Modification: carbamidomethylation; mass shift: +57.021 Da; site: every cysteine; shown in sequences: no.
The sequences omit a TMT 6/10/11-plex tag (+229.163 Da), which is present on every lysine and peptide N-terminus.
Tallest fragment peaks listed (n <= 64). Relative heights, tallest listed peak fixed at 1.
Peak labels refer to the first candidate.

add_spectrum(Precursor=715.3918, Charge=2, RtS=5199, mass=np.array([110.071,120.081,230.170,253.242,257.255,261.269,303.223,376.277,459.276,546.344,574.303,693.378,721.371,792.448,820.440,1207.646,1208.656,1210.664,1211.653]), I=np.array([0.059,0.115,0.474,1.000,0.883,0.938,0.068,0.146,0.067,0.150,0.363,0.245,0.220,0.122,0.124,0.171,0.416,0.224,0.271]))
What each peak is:
120.081 imm. F
230.170 tag ion
303.223 a1+
376.277 y1+
459.276 b2+
546.344 y3-CH4SO+
574.303 b3+
693.378 a4+
721.371 b4+
792.448 a5+
820.440 b5+
Suggested sequence: TQDFVSM[Oxidation]K (firm)
Mods: oxidation on M7
Calculated monoisotopic mass: 1428.7688 Da
Error: +0.1 ppm
Cleavages seen: 5 of 7
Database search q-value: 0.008
Organism: Mytilus galloprovincialis

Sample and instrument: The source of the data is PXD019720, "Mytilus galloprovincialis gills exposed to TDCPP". Sample: Mytilus galloprovincialis. Recorded for this sample: run type: fraction series; material: gills; mixed conditions: control, solvent control (acetone) and TDCPP 10 µg/L at 7 and 28 days; extract: high pH reversed-phase peptide fraction; fraction: fraction 5. The sample was digested using trypsin. Mass spectrometer: LTQ Orbitrap Elite.